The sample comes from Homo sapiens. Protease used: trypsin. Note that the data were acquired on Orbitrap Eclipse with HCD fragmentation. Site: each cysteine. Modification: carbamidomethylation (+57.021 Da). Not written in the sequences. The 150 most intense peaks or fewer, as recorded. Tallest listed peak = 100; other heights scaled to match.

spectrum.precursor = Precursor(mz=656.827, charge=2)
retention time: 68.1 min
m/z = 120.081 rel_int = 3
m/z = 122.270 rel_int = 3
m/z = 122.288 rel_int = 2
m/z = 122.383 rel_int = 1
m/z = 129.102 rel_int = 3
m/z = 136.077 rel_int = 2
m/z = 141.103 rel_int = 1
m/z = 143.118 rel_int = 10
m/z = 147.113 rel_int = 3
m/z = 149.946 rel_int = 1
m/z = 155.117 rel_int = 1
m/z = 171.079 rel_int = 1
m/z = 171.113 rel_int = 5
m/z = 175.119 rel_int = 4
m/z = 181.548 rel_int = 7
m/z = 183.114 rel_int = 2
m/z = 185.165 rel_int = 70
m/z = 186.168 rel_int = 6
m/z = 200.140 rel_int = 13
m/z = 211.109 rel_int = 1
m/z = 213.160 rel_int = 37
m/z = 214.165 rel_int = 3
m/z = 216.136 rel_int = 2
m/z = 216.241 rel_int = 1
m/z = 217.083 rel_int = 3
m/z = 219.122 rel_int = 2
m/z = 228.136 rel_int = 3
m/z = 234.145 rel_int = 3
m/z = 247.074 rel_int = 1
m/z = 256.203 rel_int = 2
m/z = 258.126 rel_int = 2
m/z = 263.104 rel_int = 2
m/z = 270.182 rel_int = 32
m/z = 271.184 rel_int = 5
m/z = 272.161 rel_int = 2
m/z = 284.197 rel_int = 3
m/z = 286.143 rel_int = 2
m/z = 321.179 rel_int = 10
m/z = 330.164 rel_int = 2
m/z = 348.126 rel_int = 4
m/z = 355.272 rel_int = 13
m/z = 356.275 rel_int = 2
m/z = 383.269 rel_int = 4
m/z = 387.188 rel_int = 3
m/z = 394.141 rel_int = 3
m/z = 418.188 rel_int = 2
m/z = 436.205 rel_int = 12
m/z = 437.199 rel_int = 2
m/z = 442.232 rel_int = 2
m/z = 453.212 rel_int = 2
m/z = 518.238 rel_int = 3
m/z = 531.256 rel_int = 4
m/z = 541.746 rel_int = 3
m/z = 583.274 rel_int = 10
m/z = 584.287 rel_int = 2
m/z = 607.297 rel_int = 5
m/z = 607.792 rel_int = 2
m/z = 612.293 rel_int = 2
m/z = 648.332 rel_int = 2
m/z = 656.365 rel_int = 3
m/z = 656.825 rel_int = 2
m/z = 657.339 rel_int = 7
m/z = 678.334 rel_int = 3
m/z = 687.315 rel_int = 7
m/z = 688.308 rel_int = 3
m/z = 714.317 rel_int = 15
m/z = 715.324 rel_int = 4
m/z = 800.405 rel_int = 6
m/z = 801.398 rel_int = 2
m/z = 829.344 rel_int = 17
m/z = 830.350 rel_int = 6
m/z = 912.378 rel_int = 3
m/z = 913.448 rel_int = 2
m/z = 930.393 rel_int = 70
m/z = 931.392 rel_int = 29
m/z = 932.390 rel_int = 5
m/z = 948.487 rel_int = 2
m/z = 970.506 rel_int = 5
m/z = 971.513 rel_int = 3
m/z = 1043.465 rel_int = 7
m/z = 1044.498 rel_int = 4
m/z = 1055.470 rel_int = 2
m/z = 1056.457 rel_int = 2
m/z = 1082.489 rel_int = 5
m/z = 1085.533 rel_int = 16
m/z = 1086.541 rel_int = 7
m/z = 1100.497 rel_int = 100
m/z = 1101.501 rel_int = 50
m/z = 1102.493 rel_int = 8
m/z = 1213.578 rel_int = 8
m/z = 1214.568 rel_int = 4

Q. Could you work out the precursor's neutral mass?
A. The neutral mass is 1311.639 Da, from (m/z − 1.00728) × 2.

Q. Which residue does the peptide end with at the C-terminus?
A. K (lysine).

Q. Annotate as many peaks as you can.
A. y_1 +K 147.113; y_2 +S 234.145; y_3 +S 321.179; y_4 +D 436.205; y_5 +F 583.274; y_6 +M 714.317; y_7 +D 829.344; y_8 +T 930.393; y_9 +I 1043.465; y_10 +G 1100.497; y_11 +L 1213.578; y_11²⁺ 607.297; b_2 +VL 213.160; b_3 +G 270.182; b_4 +I 383.269; y_1-H2O 129.102; y_2-H2O 216.136; y_8-H2O 912.378; y_10-H2O 1082.489; y_10-H2O²⁺ 541.746; a_2 185.165; a_4 355.272; p²⁺ 656.825; int LG-CO 143.118; int LG 171.113; int TD 217.083; int DM 247.074; int FD 263.104; int GIT 272.161; int LGI 284.197; int TDM 348.126; int GITD 387.188; imm F 120.081; a_2 M+1 186.168; b_2 M+1 214.165; b_3 M+1 271.184; a_4 M+1 356.275; y_6 M+1 715.324; y_7 M+1 830.350; y_8 M+1 931.392; y_8 M+2 932.390; y_10 M+1 1101.501

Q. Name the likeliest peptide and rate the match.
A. VLGITDMFDSSK 99%

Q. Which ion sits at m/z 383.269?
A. That's b_4 at m/z 383.269, in other words the first 4 residues (VLGI), charge 1+.

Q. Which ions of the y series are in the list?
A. y1, y2, y3, y4, y5, y6, y7, y8, y9, y10 and y11.

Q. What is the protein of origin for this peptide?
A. Glia-derived nexin (SERPINE2, P07093), residues 310 to 321.